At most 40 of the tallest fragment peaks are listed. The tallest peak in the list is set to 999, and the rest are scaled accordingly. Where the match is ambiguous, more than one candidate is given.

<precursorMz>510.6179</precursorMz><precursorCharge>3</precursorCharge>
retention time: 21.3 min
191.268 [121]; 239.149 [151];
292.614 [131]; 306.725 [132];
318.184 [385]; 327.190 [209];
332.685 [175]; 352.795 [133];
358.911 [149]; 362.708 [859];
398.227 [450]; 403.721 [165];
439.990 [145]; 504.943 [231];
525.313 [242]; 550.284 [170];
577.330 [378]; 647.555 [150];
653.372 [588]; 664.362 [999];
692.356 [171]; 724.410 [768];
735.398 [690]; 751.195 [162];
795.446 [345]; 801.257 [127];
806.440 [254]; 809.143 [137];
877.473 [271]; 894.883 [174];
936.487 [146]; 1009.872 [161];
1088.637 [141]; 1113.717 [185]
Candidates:
1. VRPATQAAASSASKGK [90%]
Modifications: none
Molecular formula: C63H112N22O22
Intensity explained: 75%
Backbone bonds with an ion: 6 of 15
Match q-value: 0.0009
Residues the ladder does not order: V1-T5, S11-K16
Matched peaks: 239.149 -> b2-NH3+, 318.184 -> b6-H2O++, 327.190 -> b6++, 332.685 -> y7++, 362.708 -> b7++, 398.227 -> b8++, 403.721 -> y9++, 504.943 -> parent-NH3+++, 525.313 -> b5+, 577.330 -> y6+, 653.372 -> b6+, 664.362 -> y7+, 724.410 -> b7+, 735.398 -> y8+, 795.446 -> b8+, 806.440 -> y9+, 877.473 -> y10+, 936.487 -> b10-NH3+

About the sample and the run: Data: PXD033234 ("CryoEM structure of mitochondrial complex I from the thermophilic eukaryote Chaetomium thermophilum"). The sample derives from Thermochaetoides thermophila. Sample details: material: purified mitochondrial complex I. Protease used: trypsin. Mass spectrometer: Orbitrap Fusion Lumos. Fragmentation method: HCD.